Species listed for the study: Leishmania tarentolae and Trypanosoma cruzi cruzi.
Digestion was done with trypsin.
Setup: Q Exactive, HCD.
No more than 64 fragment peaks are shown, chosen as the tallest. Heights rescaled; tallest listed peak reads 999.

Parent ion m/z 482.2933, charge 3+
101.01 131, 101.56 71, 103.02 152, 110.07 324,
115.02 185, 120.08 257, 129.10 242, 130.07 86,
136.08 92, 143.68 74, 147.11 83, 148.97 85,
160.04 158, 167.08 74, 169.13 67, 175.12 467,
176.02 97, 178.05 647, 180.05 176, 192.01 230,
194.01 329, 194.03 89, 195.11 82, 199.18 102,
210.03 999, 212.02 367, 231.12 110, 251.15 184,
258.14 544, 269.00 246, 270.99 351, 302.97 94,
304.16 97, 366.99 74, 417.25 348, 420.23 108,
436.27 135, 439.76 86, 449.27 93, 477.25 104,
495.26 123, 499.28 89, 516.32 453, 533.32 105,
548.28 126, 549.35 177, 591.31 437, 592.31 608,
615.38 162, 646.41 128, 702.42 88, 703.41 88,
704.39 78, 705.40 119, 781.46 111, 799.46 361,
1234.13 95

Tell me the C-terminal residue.
R, arginine.

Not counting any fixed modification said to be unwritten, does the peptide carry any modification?
The answer is no.

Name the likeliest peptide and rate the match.
1. GKHLLPPSVVLER (high)

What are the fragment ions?
110.07 = immonium H; 175.12 = y1; 304.16 = y2; 417.25 = y3; 436.27 = b4; 439.76 = y8-18^2; 499.28 = y4-17; 516.32 = y4; 549.35 = b5; 615.38 = y5; 646.41 = b6; 702.42 = y6; 781.46 = y7-18; 799.46 = y7

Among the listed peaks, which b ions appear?
b4, b5 and b6.

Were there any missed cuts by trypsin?
The enzyme failed to cut after K2, giving a count of 1.

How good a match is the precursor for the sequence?
Error +1.3 ppm vs. calculated m/z 482.2927.

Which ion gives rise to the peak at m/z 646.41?
m/z 646.41 represents b6, namely the first 6 residues (GKHLLP), charge 1+.